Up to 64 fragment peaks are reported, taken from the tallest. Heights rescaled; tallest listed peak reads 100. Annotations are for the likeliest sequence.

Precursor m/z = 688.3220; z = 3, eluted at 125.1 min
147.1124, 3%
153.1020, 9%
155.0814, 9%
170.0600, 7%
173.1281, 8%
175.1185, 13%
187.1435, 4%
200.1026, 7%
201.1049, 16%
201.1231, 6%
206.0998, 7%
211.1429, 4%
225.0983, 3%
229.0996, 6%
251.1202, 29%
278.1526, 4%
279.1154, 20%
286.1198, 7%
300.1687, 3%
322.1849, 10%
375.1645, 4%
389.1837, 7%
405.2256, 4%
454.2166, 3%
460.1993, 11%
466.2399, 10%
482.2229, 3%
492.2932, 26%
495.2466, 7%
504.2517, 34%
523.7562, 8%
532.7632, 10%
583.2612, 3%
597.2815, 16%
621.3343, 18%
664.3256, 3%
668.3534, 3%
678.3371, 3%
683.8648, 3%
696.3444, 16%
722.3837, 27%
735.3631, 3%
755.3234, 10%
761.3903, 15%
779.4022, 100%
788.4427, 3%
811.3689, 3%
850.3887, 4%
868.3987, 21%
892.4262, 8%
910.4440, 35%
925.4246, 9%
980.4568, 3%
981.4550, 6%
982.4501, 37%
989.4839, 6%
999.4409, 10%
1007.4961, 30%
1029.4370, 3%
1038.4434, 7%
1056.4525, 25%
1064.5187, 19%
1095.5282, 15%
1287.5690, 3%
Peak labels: 175.1185 y1 | 322.1849 y2 | 492.2932 y4 | 621.3343 y5 | 722.3837 y6 | 779.4022 y7 | 910.4440 y8 | 1007.4961 y9 | 504.2517 y9++ | 1064.5187 y10 | 532.7632 y10++ | 466.2399 b4 | 597.2815 b5 | 696.3444 b6 | 811.3689 b7 | 868.3987 b8 | 999.4409 b9 | 1056.4525 b10 | 761.3903 y7-H2O | 892.4262 y8-H2O | 989.4839 y9-H2O | 495.2466 y9-H2O++ | 523.7562 y10-H2O++ | 678.3371 b6-H2O | 850.3887 b8-H2O | 1038.4434 b10-H2O | 187.1435 a2 | 668.3534 a6 | 155.0814 int. GP | 201.1049 int. PM-CO | 229.0996 int. PM | 286.1198 int. MGP
Possible peptides:
#1 LTHNMVN(+0.98)GMGPMGTEGLFR (very strong)
Formula: C87H139N25O27S3
Error: +0.4 ppm
Intensity explained: 68%
Backbone bonds with an ion: 14 of 18
Protein's organism: Homo sapiens
Order taken from the database: L1-N4, G16-L17

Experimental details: The sample material stems from Homo sapiens. Sample details: strain: K562; treatment: none (nuclear proteome); extract: nuclear extract, FASP digest; method: label-free, SAX fractionation; fraction: SAX pH 5. Proteins were digested with trypsin. The spectra were recorded with HCD fragmentation.